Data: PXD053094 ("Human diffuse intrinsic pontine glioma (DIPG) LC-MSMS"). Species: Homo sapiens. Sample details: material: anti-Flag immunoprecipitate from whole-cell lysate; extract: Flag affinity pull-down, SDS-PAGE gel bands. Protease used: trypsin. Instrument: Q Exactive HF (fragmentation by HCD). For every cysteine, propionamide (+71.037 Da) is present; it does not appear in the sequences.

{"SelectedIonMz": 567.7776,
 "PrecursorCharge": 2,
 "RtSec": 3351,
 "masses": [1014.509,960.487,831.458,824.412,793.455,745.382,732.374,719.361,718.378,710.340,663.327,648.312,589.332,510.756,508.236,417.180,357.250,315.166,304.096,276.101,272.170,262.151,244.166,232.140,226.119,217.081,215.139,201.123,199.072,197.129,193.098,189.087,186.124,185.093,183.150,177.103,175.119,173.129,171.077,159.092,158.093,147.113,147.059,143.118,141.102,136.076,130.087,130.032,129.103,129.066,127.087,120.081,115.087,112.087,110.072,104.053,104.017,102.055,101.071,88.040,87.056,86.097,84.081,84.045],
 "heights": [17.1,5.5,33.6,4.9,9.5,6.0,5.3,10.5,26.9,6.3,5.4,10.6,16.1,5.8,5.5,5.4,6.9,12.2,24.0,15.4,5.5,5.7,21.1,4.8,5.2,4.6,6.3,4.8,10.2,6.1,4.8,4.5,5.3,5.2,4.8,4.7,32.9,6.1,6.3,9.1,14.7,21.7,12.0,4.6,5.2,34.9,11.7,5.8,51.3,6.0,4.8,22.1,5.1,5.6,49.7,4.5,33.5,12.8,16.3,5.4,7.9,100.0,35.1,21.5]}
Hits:
1. CEIEATLER (0.99)
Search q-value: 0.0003 | Precursor neutral mass: 1133.541 Da | Residues whose order the peaks leave open: C1-E2, A5-E8
Annotated peaks:
| m/z | ion |
|---|---|
| 175.119 | y1 |
| 589.332 | y5 |
| 718.378 | y6 |
| 831.458 | y7 |
| 304.096 | b2 |
| 417.180 | b3 |
| 158.093 | y1-NH3 |
| 147.059 | a1 |
| 276.101 | a2 |
| 84.045 | immonium E-H2O |
| 86.097 | immonium L/I |
| 102.055 | immonium E |
| 112.087 | immonium R-NH3 |